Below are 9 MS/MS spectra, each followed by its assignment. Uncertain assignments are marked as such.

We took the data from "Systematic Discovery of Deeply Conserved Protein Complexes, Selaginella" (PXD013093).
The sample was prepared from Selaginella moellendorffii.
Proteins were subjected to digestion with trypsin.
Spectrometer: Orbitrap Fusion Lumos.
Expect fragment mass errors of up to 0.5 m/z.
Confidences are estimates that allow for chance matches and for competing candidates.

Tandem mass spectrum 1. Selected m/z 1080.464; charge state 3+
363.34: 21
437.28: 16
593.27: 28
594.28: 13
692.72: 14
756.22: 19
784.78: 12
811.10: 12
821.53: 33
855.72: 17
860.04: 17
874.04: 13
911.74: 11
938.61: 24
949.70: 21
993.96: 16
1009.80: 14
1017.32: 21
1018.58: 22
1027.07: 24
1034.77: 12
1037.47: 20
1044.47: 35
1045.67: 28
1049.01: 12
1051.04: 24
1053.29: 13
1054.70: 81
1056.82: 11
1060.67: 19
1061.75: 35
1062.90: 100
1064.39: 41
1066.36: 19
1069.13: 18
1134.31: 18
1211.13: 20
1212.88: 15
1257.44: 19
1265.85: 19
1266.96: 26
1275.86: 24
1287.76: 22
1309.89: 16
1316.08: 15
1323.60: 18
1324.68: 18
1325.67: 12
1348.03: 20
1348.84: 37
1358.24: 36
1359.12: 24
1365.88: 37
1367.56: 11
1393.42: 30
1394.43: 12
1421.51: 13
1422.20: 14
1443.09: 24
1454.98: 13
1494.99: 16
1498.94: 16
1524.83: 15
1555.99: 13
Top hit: EPEVAAGQM[+15.9949]NGKDETTAEGTEEQEVDDTSR
Probability: 90%
Runners-up: none close
Intensity explained: 25% | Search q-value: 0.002
Ions assigned: y3+ (363.34) | b4-H2O+ (437.28) | y5+ (593.27) | y5+ 13C (594.28) | y7+ (821.53) | y8+ (949.70) | b20++ (1017.32) | y9-H2O+ (1060.67) | b24-H2O++ (1265.85) | y25-H2O++ or y12-NH3+ (1348.84) | y12+ (1365.88) | y26++ (1393.42) | y27++ (1443.09) | y13+ (1494.99) | y29++ (1555.99)

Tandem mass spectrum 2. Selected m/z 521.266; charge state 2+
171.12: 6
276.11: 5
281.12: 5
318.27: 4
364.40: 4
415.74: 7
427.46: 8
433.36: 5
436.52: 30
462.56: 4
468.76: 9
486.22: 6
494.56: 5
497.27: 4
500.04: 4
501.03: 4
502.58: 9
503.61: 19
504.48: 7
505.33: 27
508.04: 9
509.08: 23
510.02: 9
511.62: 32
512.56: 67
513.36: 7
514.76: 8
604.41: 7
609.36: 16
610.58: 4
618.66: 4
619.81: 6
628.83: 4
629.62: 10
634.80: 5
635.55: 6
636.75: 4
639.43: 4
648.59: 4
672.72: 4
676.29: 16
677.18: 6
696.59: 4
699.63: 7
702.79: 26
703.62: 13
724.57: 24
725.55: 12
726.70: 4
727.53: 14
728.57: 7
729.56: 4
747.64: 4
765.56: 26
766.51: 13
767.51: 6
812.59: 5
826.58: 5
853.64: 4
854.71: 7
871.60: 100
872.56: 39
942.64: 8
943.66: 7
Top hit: VAFDTPTYK
Probability: 75%
Runners-up: none close
Ions assigned: b2+ (171.12) | b3+ (318.27) | b4+ (433.36) | y7++ (436.52) | parent-H2O++ (512.56) | y5+ (609.36) | y6+ (724.57) | y6+ 13C (725.55) | y7-H2O+ (853.64) | y7+ (871.60) | y7+ 13C (872.56) | y8+ (942.64)

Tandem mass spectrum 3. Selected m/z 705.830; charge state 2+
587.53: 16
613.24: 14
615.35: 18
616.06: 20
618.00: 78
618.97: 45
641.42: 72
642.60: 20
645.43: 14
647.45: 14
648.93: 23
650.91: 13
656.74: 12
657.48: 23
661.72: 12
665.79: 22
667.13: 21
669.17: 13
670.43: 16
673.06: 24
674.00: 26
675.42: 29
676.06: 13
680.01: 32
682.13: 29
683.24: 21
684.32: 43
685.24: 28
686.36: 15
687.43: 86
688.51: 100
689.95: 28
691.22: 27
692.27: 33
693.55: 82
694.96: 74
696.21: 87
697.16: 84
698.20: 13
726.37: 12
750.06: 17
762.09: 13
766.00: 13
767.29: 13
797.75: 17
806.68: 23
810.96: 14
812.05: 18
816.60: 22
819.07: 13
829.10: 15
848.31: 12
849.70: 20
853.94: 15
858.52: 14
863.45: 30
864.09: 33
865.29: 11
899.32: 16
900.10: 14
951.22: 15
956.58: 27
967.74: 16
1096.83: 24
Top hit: NAEEGNSSFSIAGK
Probability: 50%
Runners-up: none close
Ions assigned: b6+ (615.35)

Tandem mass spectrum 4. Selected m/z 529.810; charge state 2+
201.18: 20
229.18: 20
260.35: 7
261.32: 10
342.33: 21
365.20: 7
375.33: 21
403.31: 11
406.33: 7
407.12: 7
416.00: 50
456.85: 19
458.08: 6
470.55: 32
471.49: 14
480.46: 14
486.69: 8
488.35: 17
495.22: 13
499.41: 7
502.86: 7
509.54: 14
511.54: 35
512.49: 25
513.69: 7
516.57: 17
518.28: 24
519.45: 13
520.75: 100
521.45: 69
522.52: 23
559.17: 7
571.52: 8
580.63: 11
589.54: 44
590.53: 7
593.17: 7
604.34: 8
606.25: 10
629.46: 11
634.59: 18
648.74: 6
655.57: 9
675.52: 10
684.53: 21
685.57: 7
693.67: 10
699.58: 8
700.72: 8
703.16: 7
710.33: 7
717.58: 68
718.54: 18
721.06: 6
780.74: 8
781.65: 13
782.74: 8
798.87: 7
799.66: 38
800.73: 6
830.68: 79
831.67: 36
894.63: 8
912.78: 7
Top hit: DLLQTLDLK
Probability: 95%
Runners-up: none close
Intensity explained: 52% | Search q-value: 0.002
Ions assigned: a2+ (201.18) | b2+ (229.18) | y2+ (260.35) | b3+ (342.33) | y3+ (375.33) | y7++ (416.00) | y4+ (488.35) | parent-H2O++ (520.75) | b5+ or y5-H2O+ (571.52) | y5+ (589.54) | y5+ 13C (590.53) | b6+ (684.53) | b6+ 13C (685.57) | y6-H2O+ (699.58) | y6+ (717.58) | y6+ 13C (718.54) | b7+ (799.66) | b7+ 13C (800.73) | y7+ (830.68) | y7+ 13C (831.67) | b8-H2O+ (894.63) | b8+ (912.78)

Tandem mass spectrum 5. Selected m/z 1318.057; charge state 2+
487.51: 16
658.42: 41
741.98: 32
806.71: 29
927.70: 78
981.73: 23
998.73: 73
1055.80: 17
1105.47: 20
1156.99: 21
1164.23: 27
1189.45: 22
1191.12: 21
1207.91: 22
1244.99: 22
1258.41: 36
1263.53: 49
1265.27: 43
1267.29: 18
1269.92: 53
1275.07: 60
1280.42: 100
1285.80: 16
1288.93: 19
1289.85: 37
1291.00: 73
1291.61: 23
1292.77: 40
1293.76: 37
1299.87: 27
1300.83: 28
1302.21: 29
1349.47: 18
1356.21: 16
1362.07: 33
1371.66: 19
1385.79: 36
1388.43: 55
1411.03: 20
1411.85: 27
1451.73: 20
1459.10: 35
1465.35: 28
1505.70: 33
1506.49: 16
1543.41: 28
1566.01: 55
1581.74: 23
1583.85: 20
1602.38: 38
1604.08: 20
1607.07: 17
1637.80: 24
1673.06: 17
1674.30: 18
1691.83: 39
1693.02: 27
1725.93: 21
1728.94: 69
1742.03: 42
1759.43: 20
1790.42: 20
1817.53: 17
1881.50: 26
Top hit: DPSSEATTSSDDQASGTAPGDGNPNTR
Probability: 60%
Runners-up: none close
Ions assigned: y4+ (487.51) | y6+ (658.42) | y9+ (927.70) | y10-NH3+ (981.73) | y10+ (998.73) | a15+ (1451.73) | b17+ (1637.80) | y17+ (1673.06)

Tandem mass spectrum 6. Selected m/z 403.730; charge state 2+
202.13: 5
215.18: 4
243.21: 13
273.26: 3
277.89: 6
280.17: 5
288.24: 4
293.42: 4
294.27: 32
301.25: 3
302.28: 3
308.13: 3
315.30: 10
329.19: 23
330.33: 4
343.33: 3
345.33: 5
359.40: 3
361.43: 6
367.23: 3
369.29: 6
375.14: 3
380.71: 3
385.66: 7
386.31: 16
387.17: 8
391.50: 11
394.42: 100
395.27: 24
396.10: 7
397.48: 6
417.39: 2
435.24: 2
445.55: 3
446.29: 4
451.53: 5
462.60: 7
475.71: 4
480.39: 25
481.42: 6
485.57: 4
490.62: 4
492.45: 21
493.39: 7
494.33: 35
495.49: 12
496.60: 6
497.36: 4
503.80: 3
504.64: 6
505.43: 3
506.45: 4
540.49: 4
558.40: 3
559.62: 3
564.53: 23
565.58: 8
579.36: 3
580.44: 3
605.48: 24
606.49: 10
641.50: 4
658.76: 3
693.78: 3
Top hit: SNIFGIR
Probability: 30%
Runners-up: none close
Ions assigned: b2+ (202.13) | y2+ (288.24) | b3+ (315.30) | y3+ (345.33) | parent-H2O++ (394.42) | y4+ (492.45) | y4+ 13C (493.39) | y5+ (605.48) | y5+ 13C (606.49)

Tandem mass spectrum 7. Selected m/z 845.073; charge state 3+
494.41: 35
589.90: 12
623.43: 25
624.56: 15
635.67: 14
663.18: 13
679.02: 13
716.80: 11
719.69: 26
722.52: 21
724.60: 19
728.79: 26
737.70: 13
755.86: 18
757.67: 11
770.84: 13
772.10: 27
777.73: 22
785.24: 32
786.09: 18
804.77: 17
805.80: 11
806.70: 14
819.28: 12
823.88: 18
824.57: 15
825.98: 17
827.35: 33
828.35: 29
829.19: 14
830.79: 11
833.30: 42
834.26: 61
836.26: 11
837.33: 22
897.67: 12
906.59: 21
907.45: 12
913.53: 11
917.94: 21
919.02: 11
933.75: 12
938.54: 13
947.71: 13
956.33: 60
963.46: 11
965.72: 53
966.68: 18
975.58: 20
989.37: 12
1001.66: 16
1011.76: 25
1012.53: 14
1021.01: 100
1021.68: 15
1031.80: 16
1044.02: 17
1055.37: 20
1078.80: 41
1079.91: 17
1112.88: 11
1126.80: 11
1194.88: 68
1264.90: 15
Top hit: VKEDNPDDGGIESVLDQVESLM[+15.9949]K
Probability: 75%
Runners-up: none close
Ions assigned: y4+ (494.41) | y5+ (623.43) | b12++ (635.67) | b13++ (679.02) | y6+ (722.52) | b15++ (785.24) | b17-H2O++ (897.67) | b17++ (906.59) | b8+ (913.53) | b18++ (956.33) | y8+ (965.72) | y8+ 13C (966.68) | b19-H2O++ (1011.76) | y19++ (1031.80) | y9+ (1078.80) | y9+ 13C (1079.91)

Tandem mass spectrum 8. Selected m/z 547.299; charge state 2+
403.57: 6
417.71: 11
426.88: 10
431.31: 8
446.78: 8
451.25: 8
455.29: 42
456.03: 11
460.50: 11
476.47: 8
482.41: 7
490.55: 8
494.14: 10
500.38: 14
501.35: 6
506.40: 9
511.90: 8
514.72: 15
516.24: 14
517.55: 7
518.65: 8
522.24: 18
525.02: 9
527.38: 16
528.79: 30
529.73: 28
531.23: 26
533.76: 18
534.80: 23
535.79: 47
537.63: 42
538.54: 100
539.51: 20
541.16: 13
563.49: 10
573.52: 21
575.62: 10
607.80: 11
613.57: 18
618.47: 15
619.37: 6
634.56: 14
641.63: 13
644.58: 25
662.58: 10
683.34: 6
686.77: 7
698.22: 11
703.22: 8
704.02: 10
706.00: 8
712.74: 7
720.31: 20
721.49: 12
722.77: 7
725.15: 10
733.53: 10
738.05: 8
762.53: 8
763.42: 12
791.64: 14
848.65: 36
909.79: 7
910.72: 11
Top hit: ALFQASDTLK
Probability: 80%
Runners-up: none close
Ions assigned: y8++ (455.29) | b4+ (460.50) | y4+ (476.47) | y9++ (511.90) | parent-H2O++ (538.54) | y5+ (563.49) | b6+ (618.47) | b6+ 13C (619.37) | y6+ (634.56) | b7+ (733.53) | y7+ (762.53)

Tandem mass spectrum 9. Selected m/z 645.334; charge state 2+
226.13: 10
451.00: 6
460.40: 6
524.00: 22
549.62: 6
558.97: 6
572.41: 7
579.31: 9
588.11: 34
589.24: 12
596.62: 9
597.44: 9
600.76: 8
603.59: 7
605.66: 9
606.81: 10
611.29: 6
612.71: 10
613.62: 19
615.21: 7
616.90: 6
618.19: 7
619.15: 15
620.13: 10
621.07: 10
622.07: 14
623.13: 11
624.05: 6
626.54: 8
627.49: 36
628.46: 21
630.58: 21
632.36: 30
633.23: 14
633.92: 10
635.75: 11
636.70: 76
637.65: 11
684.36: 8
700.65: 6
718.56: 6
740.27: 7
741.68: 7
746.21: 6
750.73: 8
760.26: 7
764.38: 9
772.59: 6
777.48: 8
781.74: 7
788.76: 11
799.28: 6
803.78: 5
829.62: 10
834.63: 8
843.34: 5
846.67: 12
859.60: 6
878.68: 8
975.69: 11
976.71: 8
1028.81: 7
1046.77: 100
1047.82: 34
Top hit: DKPATTTVDVDK
Probability: 45%
Runners-up: none close
Ions assigned: b2-H2O+ (226.13) | y10++ (524.00) | y11++ (588.11) | parent-H2O++ (636.70) | y7+ (777.48) | y10+ (1046.77) | y10+ 13C (1047.82)